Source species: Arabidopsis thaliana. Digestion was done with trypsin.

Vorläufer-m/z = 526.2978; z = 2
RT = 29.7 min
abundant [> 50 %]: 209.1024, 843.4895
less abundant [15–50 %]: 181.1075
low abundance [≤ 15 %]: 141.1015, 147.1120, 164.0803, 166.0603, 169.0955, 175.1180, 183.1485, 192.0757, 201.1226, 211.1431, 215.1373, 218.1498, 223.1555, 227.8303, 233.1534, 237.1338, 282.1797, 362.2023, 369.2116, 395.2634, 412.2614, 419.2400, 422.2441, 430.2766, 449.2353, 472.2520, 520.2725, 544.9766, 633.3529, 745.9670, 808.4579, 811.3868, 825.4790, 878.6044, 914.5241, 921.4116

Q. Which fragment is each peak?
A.
  141.10 internal AP-CO
  147.11 y1
  169.10 internal AP
  181.11 a2
  183.15 internal PI-CO
  201.12 y2-NH3
  209.10 b2
  211.14 internal PI
  218.15 y2
  282.18 internal API
  362.20 y4
  395.26 internal APII
  419.24 b4
  422.24 y9++
  449.24 y5
  520.27 y6
  633.35 y7
  825.48 y9-H2O
  843.49 y9
  914.52 y10

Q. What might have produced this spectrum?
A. HAPIIASGSAK
Reliability: confident, 99%

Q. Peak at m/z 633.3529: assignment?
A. The peak at m/z 633.3529 is y7: the last 7 residues (IASGSAK), charge 1+.

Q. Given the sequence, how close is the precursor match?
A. By calculation the m/z is 526.2984, which means an error of -1.1 ppm.

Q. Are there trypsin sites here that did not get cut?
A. No, none.

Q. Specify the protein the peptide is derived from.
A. Regulatory-associated protein of TOR 1 (RAPTOR1, Q93YQ1), residues 1272 to 1282; number of other genes with the same peptide: 6.